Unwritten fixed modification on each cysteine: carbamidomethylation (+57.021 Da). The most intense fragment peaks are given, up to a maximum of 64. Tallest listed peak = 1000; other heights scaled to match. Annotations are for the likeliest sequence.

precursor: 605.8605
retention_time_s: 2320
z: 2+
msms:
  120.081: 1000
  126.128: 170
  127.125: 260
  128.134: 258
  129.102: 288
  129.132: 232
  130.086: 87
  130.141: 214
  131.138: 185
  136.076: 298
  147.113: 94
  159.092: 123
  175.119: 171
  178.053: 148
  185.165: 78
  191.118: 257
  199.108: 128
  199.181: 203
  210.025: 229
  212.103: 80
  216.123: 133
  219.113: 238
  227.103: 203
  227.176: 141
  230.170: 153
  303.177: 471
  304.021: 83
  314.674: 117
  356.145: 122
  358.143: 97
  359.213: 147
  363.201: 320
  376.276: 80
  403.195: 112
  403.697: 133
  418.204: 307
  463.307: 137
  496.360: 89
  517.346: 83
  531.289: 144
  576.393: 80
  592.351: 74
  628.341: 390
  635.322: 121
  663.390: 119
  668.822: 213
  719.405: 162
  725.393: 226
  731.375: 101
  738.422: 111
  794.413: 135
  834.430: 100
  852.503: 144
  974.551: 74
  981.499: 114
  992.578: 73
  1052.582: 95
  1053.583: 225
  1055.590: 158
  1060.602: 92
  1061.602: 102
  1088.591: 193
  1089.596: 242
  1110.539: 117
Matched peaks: 175.119 (y(1)); 185.165 (a(2)); 303.177 (y(2)); 463.307 (b(4)); 731.375 (y(6)-NH3); 738.422 (b(6))
Candidate: LVHLM(ox)KAVQR (prob. 90%)
Elemental formula: C53H95N17O13S; Error: +4.0 ppm; Backbone bonds with an ion: 4 of 9; Species: Homo sapiens; Measured neutral mass: 1209.706 Da; Residues the ladder does not order: L1-L4, M5-K6, A7-V8

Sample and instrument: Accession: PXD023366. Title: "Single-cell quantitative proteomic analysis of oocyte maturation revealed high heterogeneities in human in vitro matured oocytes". Material from Homo sapiens was analysed. Recorded for this sample: material: oocyte (single cell); time: germinal vesicle stage; treatment: none (immature). Proteins were digested with trypsin. The fragmentation method was HCD, and the measurements were made on Q Exactive HF.